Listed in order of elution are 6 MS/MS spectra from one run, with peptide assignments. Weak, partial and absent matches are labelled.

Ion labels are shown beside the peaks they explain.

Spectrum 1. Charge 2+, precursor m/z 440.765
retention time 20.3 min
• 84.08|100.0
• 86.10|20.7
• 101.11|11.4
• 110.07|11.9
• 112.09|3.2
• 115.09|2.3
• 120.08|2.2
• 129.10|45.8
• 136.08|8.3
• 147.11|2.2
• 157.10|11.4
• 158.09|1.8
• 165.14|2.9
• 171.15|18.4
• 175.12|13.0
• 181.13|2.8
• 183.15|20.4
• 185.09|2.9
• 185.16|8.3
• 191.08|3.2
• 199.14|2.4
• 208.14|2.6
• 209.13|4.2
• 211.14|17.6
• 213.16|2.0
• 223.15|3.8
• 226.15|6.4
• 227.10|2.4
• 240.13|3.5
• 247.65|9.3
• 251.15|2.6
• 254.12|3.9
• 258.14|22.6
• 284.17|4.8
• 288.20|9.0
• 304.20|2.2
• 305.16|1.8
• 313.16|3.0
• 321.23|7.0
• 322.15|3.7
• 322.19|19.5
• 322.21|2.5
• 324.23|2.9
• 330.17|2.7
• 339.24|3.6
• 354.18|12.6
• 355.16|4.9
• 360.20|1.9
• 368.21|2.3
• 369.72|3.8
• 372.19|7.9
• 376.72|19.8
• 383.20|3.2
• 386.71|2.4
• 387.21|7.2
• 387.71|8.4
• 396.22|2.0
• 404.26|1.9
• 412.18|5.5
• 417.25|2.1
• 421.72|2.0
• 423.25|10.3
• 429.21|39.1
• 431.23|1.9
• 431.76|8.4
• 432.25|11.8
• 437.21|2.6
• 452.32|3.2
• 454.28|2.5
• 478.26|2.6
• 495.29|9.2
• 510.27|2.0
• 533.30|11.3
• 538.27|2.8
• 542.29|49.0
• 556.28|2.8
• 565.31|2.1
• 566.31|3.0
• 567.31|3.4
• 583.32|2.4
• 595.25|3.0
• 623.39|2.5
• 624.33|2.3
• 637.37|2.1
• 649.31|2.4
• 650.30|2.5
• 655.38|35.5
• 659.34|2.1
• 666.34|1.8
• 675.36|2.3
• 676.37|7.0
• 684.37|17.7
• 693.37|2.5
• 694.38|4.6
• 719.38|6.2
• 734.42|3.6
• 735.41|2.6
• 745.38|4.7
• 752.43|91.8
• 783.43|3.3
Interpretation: unassigned

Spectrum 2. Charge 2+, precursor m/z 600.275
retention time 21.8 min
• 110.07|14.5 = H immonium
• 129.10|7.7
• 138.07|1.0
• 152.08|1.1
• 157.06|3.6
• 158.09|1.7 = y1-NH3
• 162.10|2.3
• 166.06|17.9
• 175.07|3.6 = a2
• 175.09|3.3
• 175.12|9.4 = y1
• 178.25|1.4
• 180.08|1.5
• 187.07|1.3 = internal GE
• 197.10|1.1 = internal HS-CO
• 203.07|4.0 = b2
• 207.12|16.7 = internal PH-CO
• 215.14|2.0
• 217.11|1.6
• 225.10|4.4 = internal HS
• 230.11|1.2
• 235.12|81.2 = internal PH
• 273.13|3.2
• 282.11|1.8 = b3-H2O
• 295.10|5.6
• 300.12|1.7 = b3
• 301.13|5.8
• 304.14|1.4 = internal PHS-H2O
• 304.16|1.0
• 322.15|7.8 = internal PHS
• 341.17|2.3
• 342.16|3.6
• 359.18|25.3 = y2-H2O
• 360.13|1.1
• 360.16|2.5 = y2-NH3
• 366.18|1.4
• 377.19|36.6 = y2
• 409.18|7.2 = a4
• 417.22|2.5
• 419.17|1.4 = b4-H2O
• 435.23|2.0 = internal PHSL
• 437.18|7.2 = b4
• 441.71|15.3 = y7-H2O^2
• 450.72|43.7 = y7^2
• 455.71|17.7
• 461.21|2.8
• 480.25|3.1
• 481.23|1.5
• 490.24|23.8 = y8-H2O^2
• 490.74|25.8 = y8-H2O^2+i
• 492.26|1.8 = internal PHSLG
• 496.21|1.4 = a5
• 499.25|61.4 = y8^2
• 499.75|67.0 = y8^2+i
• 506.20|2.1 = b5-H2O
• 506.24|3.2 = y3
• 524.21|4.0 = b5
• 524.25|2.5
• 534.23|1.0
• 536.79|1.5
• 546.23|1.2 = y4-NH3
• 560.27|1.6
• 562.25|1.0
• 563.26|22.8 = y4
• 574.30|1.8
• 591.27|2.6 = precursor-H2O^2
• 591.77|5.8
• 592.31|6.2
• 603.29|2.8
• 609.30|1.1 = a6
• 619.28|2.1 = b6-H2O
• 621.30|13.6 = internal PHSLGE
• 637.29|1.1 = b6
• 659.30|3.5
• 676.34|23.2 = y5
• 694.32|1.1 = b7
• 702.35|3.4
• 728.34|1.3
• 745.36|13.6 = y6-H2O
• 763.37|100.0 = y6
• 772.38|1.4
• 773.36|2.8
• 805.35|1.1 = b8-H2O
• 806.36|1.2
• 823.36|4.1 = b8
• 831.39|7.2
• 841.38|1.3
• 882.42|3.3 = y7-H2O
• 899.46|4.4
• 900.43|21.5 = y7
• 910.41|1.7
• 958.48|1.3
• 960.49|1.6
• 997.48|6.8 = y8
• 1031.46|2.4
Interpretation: SDPHSLGEW(ox)R, probability 0.90
Formula: C51H74N16O18
Stretches of unproven order: S1-D2

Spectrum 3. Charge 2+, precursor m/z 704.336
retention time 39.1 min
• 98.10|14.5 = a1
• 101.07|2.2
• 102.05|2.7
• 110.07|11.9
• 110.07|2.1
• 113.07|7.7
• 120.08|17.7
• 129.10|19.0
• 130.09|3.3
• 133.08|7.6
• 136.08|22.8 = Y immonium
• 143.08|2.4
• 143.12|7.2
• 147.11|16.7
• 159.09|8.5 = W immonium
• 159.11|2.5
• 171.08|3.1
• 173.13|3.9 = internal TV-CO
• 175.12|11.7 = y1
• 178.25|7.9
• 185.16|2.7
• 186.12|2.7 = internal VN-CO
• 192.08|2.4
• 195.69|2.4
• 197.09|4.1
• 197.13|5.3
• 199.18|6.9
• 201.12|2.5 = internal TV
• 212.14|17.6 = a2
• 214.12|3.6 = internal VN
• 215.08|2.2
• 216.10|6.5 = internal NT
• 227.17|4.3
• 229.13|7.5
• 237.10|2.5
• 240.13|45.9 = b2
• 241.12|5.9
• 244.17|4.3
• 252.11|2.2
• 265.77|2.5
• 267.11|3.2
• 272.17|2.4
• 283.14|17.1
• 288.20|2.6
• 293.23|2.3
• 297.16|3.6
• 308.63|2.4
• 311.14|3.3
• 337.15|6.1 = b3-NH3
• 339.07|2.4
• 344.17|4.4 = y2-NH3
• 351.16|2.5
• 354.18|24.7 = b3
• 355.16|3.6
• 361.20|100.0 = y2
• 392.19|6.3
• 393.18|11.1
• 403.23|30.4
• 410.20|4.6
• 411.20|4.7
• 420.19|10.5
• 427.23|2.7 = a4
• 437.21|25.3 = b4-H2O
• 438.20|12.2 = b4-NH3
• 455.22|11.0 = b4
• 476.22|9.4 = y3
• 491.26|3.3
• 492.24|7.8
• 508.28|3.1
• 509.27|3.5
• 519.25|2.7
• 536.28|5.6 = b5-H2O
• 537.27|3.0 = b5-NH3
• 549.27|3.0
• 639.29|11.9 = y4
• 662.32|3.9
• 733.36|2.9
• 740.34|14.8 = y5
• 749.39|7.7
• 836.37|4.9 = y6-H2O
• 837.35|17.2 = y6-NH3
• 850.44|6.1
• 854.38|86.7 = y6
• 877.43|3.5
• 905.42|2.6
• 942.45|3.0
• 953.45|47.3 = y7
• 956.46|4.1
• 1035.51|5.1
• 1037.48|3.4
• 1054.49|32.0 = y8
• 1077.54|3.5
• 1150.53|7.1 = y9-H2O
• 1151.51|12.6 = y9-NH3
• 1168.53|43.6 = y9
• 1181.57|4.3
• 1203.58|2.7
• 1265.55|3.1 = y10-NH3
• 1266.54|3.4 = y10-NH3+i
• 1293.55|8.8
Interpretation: (+26)-VNNTVNTYDWR, probability 0.80 or none of these, probability 0.20

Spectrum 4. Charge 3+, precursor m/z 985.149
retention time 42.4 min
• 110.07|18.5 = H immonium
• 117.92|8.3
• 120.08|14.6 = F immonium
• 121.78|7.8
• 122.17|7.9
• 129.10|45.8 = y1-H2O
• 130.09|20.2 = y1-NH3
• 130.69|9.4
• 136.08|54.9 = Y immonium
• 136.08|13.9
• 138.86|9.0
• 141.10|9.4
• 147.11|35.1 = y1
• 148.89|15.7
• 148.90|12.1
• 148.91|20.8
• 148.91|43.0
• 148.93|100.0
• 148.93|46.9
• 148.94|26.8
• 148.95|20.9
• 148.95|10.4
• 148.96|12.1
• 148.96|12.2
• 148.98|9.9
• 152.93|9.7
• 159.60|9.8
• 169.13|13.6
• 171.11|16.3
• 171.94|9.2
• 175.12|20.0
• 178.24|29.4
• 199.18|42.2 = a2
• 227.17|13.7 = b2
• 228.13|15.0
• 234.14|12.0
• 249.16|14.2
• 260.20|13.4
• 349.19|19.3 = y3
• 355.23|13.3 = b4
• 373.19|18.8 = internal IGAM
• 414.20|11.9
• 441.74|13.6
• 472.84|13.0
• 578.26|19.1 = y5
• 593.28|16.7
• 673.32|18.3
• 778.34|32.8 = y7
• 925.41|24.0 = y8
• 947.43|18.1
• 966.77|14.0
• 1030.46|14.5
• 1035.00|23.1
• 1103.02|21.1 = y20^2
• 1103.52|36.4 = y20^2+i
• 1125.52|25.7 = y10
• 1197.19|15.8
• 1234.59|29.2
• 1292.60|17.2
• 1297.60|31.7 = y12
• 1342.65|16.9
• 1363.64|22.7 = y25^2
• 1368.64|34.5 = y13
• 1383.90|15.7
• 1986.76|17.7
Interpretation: LIGAMYVHTADKFHATASLFAENDAMK isolated at M+1, probability 0.90
Formula: C132H202N34O39S2
Stretches of unproven order: G3-A4, M5-V7, H8-H14, T16-A17, S18-L19, A21-E22, N23-D24, A25-M26

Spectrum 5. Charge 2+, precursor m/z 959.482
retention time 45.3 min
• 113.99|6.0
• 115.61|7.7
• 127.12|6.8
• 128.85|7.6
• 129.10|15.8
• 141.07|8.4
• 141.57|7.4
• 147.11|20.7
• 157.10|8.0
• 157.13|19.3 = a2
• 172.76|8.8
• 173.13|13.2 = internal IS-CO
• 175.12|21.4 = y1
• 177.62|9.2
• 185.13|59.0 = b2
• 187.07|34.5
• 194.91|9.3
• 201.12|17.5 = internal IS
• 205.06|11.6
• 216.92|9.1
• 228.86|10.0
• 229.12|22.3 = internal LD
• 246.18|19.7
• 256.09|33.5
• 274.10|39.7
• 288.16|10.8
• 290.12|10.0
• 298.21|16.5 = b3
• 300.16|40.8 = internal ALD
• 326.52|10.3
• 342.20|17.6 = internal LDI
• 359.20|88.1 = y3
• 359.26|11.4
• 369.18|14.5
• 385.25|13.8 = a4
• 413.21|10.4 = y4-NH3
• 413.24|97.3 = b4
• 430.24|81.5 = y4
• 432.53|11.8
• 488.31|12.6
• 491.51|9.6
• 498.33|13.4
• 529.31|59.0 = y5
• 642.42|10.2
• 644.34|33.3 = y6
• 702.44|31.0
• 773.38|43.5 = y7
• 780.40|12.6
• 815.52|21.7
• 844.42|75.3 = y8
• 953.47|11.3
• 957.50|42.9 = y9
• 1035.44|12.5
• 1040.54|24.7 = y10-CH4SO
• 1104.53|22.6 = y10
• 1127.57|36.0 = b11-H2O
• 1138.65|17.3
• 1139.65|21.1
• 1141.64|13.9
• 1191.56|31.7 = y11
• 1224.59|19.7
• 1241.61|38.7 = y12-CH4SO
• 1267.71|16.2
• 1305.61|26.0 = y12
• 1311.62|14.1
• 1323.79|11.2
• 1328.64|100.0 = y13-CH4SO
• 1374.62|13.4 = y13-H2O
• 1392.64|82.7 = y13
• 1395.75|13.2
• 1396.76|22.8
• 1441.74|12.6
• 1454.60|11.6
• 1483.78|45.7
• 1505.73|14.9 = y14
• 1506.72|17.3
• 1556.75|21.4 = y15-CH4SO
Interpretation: IALDISNSM(ox)LAEDVAPSR, probability 0.99
Formula: C80H136N22O30S
Peptide ends: one end was not made by the enzyme
Stretches of unproven order: I1-A2, P16-S17

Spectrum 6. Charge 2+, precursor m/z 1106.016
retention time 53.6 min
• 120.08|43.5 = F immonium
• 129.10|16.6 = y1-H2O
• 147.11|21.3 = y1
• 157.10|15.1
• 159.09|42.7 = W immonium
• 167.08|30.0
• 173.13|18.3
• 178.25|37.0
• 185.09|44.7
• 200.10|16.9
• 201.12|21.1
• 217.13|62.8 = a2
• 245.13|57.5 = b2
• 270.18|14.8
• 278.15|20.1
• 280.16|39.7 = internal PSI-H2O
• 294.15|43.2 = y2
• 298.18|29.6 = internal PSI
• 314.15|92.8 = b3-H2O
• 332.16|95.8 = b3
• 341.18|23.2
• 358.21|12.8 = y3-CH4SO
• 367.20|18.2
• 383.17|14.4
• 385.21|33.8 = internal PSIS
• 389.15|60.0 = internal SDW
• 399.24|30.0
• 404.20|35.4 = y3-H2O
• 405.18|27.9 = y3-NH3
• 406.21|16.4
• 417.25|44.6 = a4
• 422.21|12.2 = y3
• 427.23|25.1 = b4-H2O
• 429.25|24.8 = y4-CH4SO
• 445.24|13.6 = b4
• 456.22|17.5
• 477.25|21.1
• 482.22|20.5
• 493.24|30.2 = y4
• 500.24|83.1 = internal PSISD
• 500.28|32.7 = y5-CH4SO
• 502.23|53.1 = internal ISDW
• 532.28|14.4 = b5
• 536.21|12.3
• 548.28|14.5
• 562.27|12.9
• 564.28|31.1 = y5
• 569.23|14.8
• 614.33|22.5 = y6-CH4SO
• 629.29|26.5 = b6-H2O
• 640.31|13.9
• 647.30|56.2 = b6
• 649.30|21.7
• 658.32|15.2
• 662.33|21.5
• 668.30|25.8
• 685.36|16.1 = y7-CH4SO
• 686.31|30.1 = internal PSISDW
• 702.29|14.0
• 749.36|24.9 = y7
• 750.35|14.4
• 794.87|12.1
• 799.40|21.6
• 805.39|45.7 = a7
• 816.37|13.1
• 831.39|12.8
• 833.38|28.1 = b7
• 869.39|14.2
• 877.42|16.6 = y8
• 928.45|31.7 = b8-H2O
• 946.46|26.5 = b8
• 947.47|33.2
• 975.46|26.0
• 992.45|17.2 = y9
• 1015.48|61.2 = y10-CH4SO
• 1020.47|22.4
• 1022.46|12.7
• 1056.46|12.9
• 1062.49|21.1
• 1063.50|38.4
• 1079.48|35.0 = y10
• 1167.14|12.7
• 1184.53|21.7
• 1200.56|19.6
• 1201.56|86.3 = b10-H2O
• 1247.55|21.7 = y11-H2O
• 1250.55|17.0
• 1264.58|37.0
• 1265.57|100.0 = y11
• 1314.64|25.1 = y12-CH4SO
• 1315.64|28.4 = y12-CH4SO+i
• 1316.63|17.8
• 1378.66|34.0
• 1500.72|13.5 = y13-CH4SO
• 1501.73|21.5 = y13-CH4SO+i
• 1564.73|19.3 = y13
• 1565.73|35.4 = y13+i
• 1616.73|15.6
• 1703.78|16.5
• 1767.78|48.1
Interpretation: FPSISDWIWSN(deam)QANAAQM(ox)K, probability 0.95
Formula: C99H143N25O31S
Stretches of unproven order: F1-P2, A13-N14

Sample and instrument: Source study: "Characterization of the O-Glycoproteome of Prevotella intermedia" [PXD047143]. Organism(s): Prevotella intermedia ATCC 25611 = DSM 20706. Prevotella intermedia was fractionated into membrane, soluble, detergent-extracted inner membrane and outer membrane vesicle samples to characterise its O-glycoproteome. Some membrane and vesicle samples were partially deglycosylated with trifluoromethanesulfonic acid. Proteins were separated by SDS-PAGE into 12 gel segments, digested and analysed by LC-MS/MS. Sample details: strain: ATCC 25611. Enzyme used for proteolysis: trypsin. Analysis was carried out on Orbitrap Fusion Lumos.